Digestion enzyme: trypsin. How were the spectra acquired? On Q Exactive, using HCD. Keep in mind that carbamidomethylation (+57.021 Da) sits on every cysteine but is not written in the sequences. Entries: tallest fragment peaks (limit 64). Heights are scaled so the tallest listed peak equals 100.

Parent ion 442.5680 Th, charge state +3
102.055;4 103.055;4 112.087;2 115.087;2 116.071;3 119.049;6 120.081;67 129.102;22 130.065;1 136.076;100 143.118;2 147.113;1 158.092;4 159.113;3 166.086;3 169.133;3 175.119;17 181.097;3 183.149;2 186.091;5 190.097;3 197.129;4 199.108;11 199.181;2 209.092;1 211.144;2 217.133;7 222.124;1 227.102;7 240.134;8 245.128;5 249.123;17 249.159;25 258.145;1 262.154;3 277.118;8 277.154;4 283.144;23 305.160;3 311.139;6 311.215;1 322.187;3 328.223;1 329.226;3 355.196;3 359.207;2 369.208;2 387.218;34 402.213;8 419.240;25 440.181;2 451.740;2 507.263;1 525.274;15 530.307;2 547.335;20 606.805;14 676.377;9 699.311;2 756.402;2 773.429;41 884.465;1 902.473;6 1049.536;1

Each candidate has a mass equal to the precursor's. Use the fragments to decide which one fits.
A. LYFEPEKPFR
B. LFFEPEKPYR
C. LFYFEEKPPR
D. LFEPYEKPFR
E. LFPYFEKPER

Pick A, LYFEPEKPFR.

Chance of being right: 99%
Ion assignments: 102.06 (Imm-E); 112.09 (Imm-R-NH3); 120.08 (Imm-F); 136.08 (Imm-Y); 158.09 (y(1)-NH3); 175.12 (y(1)); 199.11 (int. EP-CO); 209.09 (int. EP-H2O); 217.13 (int. PF-CO); 227.10 (int. EP); 240.13 (int. EK-H2O); 245.13 (int. PF); 249.12 (int. FE-CO); 249.16 (a(2)); 258.15 (int. EK); 277.12 (int. FE); 277.15 (b(2)); 283.14 (int. YF-CO); 305.16 (y(2)-NH3); 311.14 (int. YF); 322.19 (y(2)); 355.20 (int. PEK); 387.22 (y(6)^2); 402.21 (y(3)-NH3); 419.24 (y(3)); 440.18 (int. YFE); 451.74 (y(7)^2); 525.27 (y(8)^2); 530.31 (y(4)-NH3); 547.34 (y(4)); 606.81 (y(9)^2); 676.38 (y(5)); 756.40 (y(6)-NH3); 773.43 (y(6)); 884.47 (y(7)-H2O); 902.47 (y(7)); 1049.54 (y(8))